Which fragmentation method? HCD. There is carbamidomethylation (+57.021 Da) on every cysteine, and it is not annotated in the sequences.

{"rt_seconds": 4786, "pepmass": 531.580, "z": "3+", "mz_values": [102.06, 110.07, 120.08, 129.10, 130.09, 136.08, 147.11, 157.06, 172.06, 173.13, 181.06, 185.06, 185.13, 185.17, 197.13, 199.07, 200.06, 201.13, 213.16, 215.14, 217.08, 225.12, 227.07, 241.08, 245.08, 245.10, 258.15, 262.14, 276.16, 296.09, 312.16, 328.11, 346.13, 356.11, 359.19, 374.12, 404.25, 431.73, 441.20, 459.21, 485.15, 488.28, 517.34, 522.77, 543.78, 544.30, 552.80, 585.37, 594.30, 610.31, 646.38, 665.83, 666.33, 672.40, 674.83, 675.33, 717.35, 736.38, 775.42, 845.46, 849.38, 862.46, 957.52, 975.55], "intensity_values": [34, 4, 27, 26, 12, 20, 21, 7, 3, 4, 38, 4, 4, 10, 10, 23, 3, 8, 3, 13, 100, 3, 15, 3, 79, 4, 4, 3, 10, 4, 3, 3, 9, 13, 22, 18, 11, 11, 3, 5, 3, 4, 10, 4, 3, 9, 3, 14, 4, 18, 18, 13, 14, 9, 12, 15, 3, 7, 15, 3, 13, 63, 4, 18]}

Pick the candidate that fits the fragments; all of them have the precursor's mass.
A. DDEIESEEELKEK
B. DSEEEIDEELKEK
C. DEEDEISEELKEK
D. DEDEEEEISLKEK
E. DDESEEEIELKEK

C - DEEDEISEELKEK.

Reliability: very high
Marked peaks: imm E at 102.06 | y1-H2O at 129.10 | y1-NH3 at 130.09 | y1 at 147.11 | int(IS-CO) at 173.13 | int(IS) at 201.13 | a2 at 217.08 | b2-H2O at 227.07 | b2 at 245.08 | y2-H2O at 258.15 | y2 at 276.16 | a3 at 346.13 | b3-H2O at 356.11 | b3 at 374.12 | y3 at 404.25 | y7 2+ at 431.73 | int(EISE) at 459.21 | y8 2+ at 488.28 | y4 at 517.34 | y9-H2O 2+ at 543.78 | y9 2+ at 552.80 | y10 2+ at 610.31 | y5 at 646.38 | y11-H2O 2+ at 665.83 | y11-NH3 2+ at 666.33 | y11 2+ at 674.83 | y11 2+ 13C at 675.33 | y6 at 775.42 | y7 at 862.46 | y8 at 975.55